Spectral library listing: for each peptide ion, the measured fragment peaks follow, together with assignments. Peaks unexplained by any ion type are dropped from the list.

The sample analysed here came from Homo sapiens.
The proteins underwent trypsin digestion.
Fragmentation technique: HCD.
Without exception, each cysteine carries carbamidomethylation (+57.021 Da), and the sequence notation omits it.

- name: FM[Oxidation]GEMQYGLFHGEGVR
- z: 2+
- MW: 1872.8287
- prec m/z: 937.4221
Peak m/z,Int.,label
1579.735,21,y14
1393.668,26,y12
1262.618,27,y11
1134.568,75,y10
971.506,100,y9
905.416,85,precursor-64^2
801.399,52,y7
790.360,21,y14^2
697.338,15,y12^2
654.335,90,y6
517.272,74,y5
481.173,13,b4
331.211,15,y3
295.110,18,b2
175.118,14,y1
Chance of being right: 0.99

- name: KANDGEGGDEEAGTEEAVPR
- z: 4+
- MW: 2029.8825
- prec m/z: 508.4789
Peak m/z,Int.,label
973.397,7,b10
929.471,4,y9
911.458,7,y9-18
858.433,8,y8
844.348,10,b9
840.420,11,y8-18
700.365,16,y6
682.357,7,y6-18
615.275,14,b6
598.252,5,b6-17
597.268,4,b6-18
571.322,50,y5
553.310,6,y5-18
486.234,12,b5
442.279,73,y4
429.211,15,b4
420.714,6,y8-18^2
371.241,32,y3
314.183,7,b3
302.098,6,internal DGE
297.157,4,b3-17
284.088,4,internal DGE-18
272.173,100,y2
259.093,11,internal EE
255.146,20,y2-17
245.078,14,internal DE
241.083,14,internal EE-18
231.099,7,internal TE
230.078,13,internal ND
217.082,6,internal DE-28
213.088,7,internal TE-18
187.072,6,internal GE
175.120,26,y1
173.056,5,internal DG
159.077,5,internal GT
158.093,6,y1-17
141.066,6,internal GT-18
115.051,4,internal GG
Chance of being right: 0.99

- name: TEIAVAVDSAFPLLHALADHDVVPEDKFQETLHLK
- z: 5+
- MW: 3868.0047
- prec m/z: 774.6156
Peak m/z,Int.,label
1484.789,34,y12
1383.255,12,y24^2
1221.644,10,y21^2
1119.261,10,y30^3
1095.583,11,y29^3
1062.558,32,y28^3
1024.219,13,y27^3
1015.567,10,y8
995.212,9,y26^3
971.531,24,y25^3
922.506,64,y24^3
852.453,11,y22^3
814.760,9,y21^3
792.930,7,y13^2+i
792.431,6,y13^2
742.898,40,y12^2
629.851,6,y10^2
585.332,10,b6
567.323,6,b6-18
514.293,10,b5
496.283,7,b5-18
421.175,7,internal DSAF
415.223,31,b4
397.260,6,y3
397.212,8,b4-18
373.175,6,internal EDK
355.237,9,internal IAVA
355.166,6,internal EDK-18
344.185,35,b3
286.143,8,internal AVD
284.199,11,internal IAV
274.106,10,internal DSA
256.096,13,internal DSA-18
242.152,17,internal AVA
231.100,100,b2
203.105,46,a2
185.130,15,internal IA
171.115,34,internal AV
143.119,36,internal AV-28
120.082,15,imm. F
Chance of being right: 0.99